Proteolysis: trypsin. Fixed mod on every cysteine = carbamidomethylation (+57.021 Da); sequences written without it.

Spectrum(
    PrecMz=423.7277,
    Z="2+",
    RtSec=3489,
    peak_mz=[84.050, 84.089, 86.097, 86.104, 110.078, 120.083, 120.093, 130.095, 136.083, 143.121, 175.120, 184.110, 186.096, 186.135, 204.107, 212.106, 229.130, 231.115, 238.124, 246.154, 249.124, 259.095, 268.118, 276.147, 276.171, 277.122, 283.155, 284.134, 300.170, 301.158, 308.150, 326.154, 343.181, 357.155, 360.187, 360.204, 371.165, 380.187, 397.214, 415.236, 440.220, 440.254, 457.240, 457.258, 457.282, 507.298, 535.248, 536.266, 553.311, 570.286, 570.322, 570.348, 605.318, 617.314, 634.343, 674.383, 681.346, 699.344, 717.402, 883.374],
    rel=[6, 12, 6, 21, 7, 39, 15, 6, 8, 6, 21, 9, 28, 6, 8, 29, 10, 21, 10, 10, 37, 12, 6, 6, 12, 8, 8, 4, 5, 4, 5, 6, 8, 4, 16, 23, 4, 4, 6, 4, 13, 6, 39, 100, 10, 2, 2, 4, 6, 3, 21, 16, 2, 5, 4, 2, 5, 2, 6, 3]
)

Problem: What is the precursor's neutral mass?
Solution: From (m/z − 1.00728) × 2 we get 845.441 Da.

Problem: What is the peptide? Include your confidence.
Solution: {"EFLPNAR": "high, 99%"}

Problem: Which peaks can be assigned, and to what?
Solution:
m/z 457.26: y4
m/z 120.08: imm(F)
m/z 249.12: a2
m/z 360.20: y3
m/z 175.12: y1
m/z 570.35: y5
m/z 440.22: y4-NH3
m/z 229.13: y4(2+)
m/z 246.15: y2
m/z 343.18: y3-NH3
m/z 277.12: b2
m/z 717.40: y6
m/z 86.10: imm(L/I)
m/z 553.31: y5-NH3

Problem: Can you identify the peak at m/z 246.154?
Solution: m/z 246.154 is assigned as y2, that is, the last 2 residues (AR), charge 1+.